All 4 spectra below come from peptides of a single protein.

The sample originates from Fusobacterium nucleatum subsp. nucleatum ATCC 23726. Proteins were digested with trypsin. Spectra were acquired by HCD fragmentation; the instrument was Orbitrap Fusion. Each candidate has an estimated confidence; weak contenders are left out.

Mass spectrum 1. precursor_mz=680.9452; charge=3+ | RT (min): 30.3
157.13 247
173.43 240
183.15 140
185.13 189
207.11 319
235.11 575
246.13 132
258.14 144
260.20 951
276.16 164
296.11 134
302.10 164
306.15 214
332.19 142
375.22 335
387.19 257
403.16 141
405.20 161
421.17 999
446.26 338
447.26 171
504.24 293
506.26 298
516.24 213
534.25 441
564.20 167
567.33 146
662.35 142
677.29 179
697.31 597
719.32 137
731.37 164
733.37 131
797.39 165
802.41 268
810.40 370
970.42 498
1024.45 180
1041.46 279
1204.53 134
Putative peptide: FDDEGIC[+57.0215]YAC[+57.0215]LYEEEK
Assignment confidence: 99%
Marked peaks:
| m/z | ion |
|---|---|
| 276.16 | y2 |
| 405.20 | y3 |
| 534.25 | y4 |
| 697.31 | y5 |
| 810.40 | y6 |
| 970.42 | y7 |
| 1041.46 | y8 |
| 1204.53 | y9 |
| 564.20 | b5 |
| 677.29 | b6 |
| 258.14 | y2-H2O |
| 387.19 | y3-H2O |
| 516.24 | y4-H2O |
| 1024.45 | y8-NH3 |
| 235.11 | a2 |
| 302.10 | internal DEG |

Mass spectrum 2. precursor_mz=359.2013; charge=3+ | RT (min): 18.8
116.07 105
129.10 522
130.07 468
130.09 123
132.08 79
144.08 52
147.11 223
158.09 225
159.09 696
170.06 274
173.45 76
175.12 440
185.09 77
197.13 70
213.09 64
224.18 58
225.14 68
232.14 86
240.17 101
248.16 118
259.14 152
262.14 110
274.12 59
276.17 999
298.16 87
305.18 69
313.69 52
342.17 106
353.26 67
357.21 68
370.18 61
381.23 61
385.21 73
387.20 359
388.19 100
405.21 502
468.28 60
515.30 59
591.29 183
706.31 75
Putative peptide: KKIDWETR
Assignment confidence: 99%
Marked peaks:
| m/z | ion |
|---|---|
| 175.12 | y1 |
| 276.17 | y2 |
| 405.21 | y3 |
| 591.29 | y4 |
| 706.31 | y5 |
| 129.10 | b2++ |
| 158.09 | y1-NH3 |
| 259.14 | y2-NH3 |
| 387.20 | y3-H2O |
| 240.17 | b2-NH3 |
| 353.26 | b3-NH3 |
| 468.28 | b4-NH3 |
| 357.21 | internal KID |
| 159.09 | imm W |

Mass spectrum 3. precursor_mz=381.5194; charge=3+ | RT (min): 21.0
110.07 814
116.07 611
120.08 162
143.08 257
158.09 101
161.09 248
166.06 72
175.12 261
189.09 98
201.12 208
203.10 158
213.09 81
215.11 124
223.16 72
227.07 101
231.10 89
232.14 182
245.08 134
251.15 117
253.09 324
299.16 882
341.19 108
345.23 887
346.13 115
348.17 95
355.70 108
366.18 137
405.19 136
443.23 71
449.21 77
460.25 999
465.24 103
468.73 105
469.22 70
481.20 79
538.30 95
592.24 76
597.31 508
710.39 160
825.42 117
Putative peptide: STEDLHDLGR
Assignment confidence: 99%
Marked peaks:
| m/z | ion |
|---|---|
| 175.12 | y1 |
| 232.14 | y2 |
| 345.23 | y3 |
| 460.25 | y4 |
| 597.31 | y5 |
| 299.16 | y5++ |
| 710.39 | y6 |
| 355.70 | y6++ |
| 825.42 | y7 |
| 189.09 | b2 |
| 158.09 | y1-NH3 |
| 215.11 | y2-NH3 |
| 443.23 | y4-NH3 |
| 468.73 | y8-H2O++ |
| 469.22 | y8-NH3++ |
| 161.09 | a2 |
| 203.10 | internal TE-CO |
| 213.09 | internal TE-H2O |
| 223.16 | internal LH-CO |
| 227.07 | internal ED-H2O |
| 231.10 | internal TE |
| 245.08 | internal ED |
| 251.15 | internal LH |
| 253.09 | internal HD |
| 346.13 | internal TED |
| 366.18 | internal DLH |
| 481.20 | internal DLHD |
| 110.07 | imm H |

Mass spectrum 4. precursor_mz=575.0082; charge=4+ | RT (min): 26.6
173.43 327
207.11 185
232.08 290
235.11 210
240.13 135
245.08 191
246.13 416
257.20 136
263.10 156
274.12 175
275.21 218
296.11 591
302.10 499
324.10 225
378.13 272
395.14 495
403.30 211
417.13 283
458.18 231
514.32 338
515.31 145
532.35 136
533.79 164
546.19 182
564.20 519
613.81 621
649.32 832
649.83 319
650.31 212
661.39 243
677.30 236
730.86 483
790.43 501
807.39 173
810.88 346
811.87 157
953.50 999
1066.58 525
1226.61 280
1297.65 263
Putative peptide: FDDEGIC[+57.0215]YAC[+57.0215]LYEEEKKK
Assignment confidence: 99%
Marked peaks:
| m/z | ion |
|---|---|
| 275.21 | y2 |
| 403.30 | y3 |
| 532.35 | y4 |
| 661.39 | y5 |
| 790.43 | y6 |
| 953.50 | y7 |
| 1066.58 | y8 |
| 533.79 | y8++ |
| 1226.61 | y9 |
| 613.81 | y9++ |
| 1297.65 | y10 |
| 730.86 | y11++ |
| 810.88 | y12++ |
| 263.10 | b2 |
| 378.13 | b3 |
| 564.20 | b5 |
| 257.20 | y2-H2O |
| 546.19 | b5-H2O |
| 235.11 | a2 |
| 232.08 | internal AC[+57.0215] |
| 245.08 | internal DE |
| 246.13 | internal IC[+57.0215]-CO |
| 274.12 | internal IC[+57.0215] |
| 296.11 | internal C[+57.0215]Y-CO |
| 302.10 | internal DEG |
| 324.10 | internal C[+57.0215]Y |
| 395.14 | internal C[+57.0215]YA |
| 417.13 | internal DDEG |

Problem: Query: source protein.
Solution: N-acetyl sugar amidotransferase (HMPREF0397_1941, D5RFF6).

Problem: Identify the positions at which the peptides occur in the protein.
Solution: FDDEGICYACLYEEEK (18-33), FDDEGICYACLYEEEKKK (18-35), KKIDWETR (34-41), STEDLHDLGR (259-268).

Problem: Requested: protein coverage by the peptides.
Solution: Out of 374 residues, 34; that is 9%.